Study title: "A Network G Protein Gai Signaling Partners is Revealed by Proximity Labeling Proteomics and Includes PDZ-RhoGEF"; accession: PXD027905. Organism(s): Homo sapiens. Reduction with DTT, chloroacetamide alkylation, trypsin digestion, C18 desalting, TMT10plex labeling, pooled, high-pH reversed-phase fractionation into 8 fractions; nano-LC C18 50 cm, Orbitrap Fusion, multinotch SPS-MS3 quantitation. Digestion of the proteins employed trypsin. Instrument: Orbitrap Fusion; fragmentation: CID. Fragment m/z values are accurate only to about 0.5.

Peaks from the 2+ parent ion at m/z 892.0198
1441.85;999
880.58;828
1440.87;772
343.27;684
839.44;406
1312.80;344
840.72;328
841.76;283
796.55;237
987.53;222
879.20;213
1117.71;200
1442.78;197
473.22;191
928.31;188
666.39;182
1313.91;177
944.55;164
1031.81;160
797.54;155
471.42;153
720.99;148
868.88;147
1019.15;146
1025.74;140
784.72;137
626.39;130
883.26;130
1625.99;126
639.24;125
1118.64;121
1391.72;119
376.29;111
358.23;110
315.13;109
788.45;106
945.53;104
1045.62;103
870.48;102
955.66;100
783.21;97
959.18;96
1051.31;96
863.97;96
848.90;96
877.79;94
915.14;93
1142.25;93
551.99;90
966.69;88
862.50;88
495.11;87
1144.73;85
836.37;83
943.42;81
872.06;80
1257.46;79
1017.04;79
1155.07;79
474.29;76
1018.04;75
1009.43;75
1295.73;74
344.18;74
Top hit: (+229.16)-IPLLYDAEIHLTR, probability 90%
Modifications: a TMT 6/10/11-plex tag on the N-terminus
Matched intensity: 29%
Source protein: Integrin alpha-2 (ITGA2, P17301)
Protein positions: 930-942
Species: Homo sapiens
Measured neutral mass: 1782.025 Da
Order not fixed by the main ion series: P2-L4, Y5-D6, A7-E8, H10-R13
Identified fragments:
  315.13 a1
  343.27 b1
  639.24 y5
  666.39 b4
  720.99 y12++
  839.44 y7
  883.26 precursor-H2O++
  944.55 b6
  945.53 b6 isotope
  1117.71 y9
  1118.64 y9 isotope
  1144.73 b8
  1257.46 b9
  1440.87 y12